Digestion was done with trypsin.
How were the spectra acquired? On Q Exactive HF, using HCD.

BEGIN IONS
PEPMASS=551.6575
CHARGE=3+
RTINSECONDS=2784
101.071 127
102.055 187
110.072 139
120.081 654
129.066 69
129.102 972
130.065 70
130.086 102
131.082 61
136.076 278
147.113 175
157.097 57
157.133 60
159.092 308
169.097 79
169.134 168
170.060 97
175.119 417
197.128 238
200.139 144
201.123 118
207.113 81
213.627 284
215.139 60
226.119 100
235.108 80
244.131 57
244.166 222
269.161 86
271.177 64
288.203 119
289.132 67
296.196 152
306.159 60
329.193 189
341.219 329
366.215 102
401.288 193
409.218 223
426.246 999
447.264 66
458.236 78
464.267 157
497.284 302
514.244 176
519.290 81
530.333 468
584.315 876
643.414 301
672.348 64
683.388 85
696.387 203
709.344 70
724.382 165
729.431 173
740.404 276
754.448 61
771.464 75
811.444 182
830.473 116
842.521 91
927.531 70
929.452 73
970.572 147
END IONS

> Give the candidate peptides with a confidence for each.
AKPVVSFIAGVSAPPGR, near certain, 99%

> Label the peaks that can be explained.
| m/z | ion |
|---|---|
| 101.071 | int. AG-28 |
| 120.081 | imm F |
| 129.066 | int. AG |
| 129.102 | int. GV-28 |
| 157.097 | int. GV |
| 169.097 | int. AP |
| 169.134 | int. PV-28 |
| 175.119 | y1 |
| 197.128 | int. PV |
| 200.139 | b2 |
| 207.113 | int. SF-28 |
| 213.627 | y4^2 |
| 226.119 | int. GVS-18 |
| 235.108 | int. SF |
| 244.131 | int. GVS |
| 296.196 | int. PVV |
| 329.193 | y3 |
| 341.219 | int. IAGV |
| 409.218 | y4-17 |
| 426.246 | y4 |
| 497.284 | y5 |
| 584.315 | y6 |
| 683.388 | y7 |
| 729.431 | b7 |
| 740.404 | y8 |
| 811.444 | y9 |
| 842.521 | b8 |
| 970.572 | b10 |

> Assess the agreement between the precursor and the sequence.
The calculated m/z equals 551.6543; accordingly, the error equals +5.9 ppm.

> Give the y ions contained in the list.
y1, y3, y4, y5, y6, y7, y8 and y9.